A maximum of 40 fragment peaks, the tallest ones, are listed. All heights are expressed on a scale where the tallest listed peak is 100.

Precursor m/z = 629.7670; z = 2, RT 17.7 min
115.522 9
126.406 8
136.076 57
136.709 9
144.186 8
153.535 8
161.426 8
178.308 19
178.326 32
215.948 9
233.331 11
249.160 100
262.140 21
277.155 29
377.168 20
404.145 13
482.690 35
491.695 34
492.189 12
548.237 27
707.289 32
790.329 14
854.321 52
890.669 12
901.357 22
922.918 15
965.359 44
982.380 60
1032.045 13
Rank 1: YLQM(+15.99)NTDDDK
Match confidence: 99%
Mods: oxidation on M4; Elemental formula: C51H79N13O22S; Mass error: +0.9 ppm; Intensity explained: 72%; Backbone bonds with an ion: 6 of 9; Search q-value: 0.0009; Measured neutral mass: 1257.519 Da
Fragment matches:
  249.160 a2
  982.380 y8
  136.076 Imm-Y
  854.321 y7
  965.359 y8-NH3
  482.690 y8-H2O++
  491.695 y8++
  707.289 y6
  277.155 b2
  548.237 y9++
  262.140 y2
  377.168 y3
  790.329 y7-CH4SO

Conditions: Species in the dataset: Yarrowia lipolytica and Rhodotorula toruloides. Recorded for this sample: strain: IFO0880; material: cells; method: label-free data-dependent acquisition, Orbitrap Fusion Lumos. Proteolysis: trypsin. Frag. method: HCD.